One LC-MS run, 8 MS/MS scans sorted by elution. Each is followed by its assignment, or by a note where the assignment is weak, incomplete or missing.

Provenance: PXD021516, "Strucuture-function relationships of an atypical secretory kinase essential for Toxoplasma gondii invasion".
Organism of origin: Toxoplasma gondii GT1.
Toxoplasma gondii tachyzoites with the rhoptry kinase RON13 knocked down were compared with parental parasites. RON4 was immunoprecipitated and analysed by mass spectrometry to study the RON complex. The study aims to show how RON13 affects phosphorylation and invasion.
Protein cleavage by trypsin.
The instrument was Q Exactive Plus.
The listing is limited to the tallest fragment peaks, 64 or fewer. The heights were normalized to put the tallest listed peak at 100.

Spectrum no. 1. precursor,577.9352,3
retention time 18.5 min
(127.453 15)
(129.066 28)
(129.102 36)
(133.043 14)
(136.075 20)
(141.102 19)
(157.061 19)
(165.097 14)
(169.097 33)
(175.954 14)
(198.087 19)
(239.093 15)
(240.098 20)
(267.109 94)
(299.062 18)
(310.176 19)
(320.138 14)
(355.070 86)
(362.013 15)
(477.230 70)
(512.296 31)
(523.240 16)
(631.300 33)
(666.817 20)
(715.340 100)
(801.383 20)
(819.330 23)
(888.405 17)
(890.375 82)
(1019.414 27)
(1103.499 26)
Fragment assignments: 512.296 y4; 801.383 y7 +SSD; 888.405 y8 +S; 1103.499 y10 +TN; 631.300 y12(2+) +SA; 666.817 y13(2+) +A; 715.340 y14(2+) +P; 129.066 b2 +GA; 198.087 b3-18
Top candidate: GASSPASATNSSSDHLSR
How sure: probable
Mods: none
Formula: C67H110N24O30
Theoretical neutral mass: 1730.7820 Da
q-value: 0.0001

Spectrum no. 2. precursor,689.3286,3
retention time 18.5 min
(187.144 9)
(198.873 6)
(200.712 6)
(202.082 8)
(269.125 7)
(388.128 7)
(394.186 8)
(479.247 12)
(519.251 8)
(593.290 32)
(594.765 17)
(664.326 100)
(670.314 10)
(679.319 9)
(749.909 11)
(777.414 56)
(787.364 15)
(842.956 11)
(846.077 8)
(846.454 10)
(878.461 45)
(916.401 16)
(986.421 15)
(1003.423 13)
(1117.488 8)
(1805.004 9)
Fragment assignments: 479.247 y5; 593.290 y6 +N; 664.326 y7 +A; 777.414 y8 +L; 878.461 y9 +T; 787.364 b7; 394.186 b7(2+); 916.401 b8 +E; 1003.423 b9 +S; 1117.488 b10 +N; 594.765 b11(2+) +A; 986.421 b9-17; 202.082 int SN
Top candidate: KGETQNEESNATLANSSTGK
How sure: probable
Mods: none
Formula: C81H136N26O37
Theoretical neutral mass: 2064.9560 Da
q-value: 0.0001

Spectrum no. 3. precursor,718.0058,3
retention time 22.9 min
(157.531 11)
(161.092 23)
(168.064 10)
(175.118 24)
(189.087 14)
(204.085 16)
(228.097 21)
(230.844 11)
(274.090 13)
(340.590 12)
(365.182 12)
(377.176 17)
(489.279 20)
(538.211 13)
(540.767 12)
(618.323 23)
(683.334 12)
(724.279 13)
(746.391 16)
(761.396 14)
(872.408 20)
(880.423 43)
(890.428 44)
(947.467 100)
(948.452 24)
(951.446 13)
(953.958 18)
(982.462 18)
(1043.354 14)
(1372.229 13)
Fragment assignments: 175.118 y1 +R; 489.279 y4 +NSL; 618.323 y5 +E; 746.391 y6 +Q; 890.428 y8 +GS; 947.467 y9 +G; 880.423 y18(2+); 953.958 y19(2+) +F; 982.462 y20(2+) +G; 189.087 b2 +ST; 365.182 y6-17(2+); 872.408 y8-18; 228.097 b3-18; 161.092 a2
Top candidate: STGFGGEKGQGAQGGSQENSLR
How sure: probable
Mods: none
Formula: C86H138N30O35
Theoretical neutral mass: 2150.9941 Da
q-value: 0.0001

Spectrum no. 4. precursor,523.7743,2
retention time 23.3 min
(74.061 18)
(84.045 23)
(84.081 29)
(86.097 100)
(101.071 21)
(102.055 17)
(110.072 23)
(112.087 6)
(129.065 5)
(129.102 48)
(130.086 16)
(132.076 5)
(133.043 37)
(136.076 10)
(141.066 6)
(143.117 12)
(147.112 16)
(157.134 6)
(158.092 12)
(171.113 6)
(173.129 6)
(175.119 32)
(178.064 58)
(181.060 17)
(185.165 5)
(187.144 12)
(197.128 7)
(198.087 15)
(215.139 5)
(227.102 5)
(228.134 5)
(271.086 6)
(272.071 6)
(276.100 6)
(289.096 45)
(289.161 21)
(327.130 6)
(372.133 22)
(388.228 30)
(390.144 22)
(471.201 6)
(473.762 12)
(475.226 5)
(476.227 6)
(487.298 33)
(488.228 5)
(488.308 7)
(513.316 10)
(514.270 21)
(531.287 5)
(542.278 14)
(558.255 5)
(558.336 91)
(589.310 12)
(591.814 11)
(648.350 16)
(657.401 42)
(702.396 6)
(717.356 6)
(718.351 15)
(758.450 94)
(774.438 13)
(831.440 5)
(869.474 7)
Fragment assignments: 175.119 y1 +R; 289.161 y3 +GG; 388.228 y4 +V; 487.298 y5 +V; 558.336 y6 +A; 657.401 y7 +V; 758.450 y8 +T; 289.096 b2 +C(cam)Q; 390.144 b3 +T; 158.092 y1-17; 869.474 y9-17; 271.086 b2-18; 272.071 b2-17; 372.133 b3-18; 471.201 b4-18; 133.043 a1; 143.117 int VA-28; 171.113 int VA; 74.061 T immonium; 84.045 Q-17 immonium; 101.071 Q immonium; 112.087 R-17 immonium
Top candidate: C(cam)QTVAVVGGR
How sure: secure
Mods: carbamidomethylation on C1
Formula: C42H75N15O14S
Theoretical neutral mass: 1045.5339 Da
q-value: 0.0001

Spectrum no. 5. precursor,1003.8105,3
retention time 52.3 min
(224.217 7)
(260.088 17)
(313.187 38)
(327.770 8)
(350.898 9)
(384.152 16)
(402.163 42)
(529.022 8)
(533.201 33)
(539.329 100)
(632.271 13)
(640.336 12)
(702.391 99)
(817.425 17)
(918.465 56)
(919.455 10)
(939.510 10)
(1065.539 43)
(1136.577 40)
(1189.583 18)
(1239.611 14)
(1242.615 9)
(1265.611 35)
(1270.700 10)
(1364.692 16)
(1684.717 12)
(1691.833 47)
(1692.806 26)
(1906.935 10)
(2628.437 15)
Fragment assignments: 539.329 y5; 702.391 y6 +Y; 817.425 y7 +D; 918.465 y8 +T; 1065.539 y9 +F; 1136.577 y10 +A; 1265.611 y11 +E; 1364.692 y12 +V; 1691.833 y15 +PMV; 1906.935 y17 +SK; 1189.583 y21(2+); 260.088 b3 +SGD; 402.163 b5 +AA; 533.201 b6 +M; 632.271 b7 +V; 384.152 b5-18; 313.187 int PSK
Top candidate: SGDAAMVNMEPSKPMVVEAFTDYPPLGR
How sure: secure
Mods: none
Formula: C131H205N33O42S3
Theoretical neutral mass: 3008.4082 Da
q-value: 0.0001

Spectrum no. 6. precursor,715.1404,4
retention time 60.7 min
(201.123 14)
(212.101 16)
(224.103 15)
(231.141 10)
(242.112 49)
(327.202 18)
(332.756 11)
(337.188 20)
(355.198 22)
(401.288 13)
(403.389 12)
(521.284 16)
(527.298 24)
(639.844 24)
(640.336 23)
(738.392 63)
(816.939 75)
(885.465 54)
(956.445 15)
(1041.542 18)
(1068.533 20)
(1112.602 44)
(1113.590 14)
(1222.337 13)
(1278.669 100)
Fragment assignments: 401.288 y3 +LLR; 1068.533 y9; 1278.669 y11 +PI; 639.844 y11(2+); 816.939 y15(2+); 527.298 b4; 738.392 b6 +PN; 885.465 b7 +F; 1041.542 b9 +VG; 521.284 b9(2+); 1112.602 b10 +A; 201.123 int SL; 212.101 int PN; 224.103 int PGS-18; 242.112 int PGS; 355.198 int LPGS
Top candidate: HLYIPNFVGALPGSLPITADNEHLLR
How sure: probable
Mods: none
Formula: C132H205N35O36
Theoretical neutral mass: 2856.5286 Da
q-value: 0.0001

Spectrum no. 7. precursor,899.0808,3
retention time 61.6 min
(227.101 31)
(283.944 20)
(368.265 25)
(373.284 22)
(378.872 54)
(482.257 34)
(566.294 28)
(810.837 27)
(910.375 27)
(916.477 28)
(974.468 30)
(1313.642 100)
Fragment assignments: 482.257 y4; 974.468 y8; 1313.642 y11 +PEL
Top candidate: SVTFAC(cam)GDNETLSPELFDMVFSTK
How sure: uncertain

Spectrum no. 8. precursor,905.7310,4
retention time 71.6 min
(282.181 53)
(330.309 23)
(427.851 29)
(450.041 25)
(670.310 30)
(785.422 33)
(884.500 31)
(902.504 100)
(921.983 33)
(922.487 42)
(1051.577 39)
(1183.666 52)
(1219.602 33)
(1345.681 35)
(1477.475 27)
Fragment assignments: 1051.577 y10; 1345.681 y12 +YM; 902.504 b9; 1183.666 b12 +PLA; 785.422 b8-18; 884.500 b9-18; 282.181 int PLA
Top candidate: HPLPLASSVPLAPFSTYPSALQYMLNGAVEHLAK
How sure: uncertain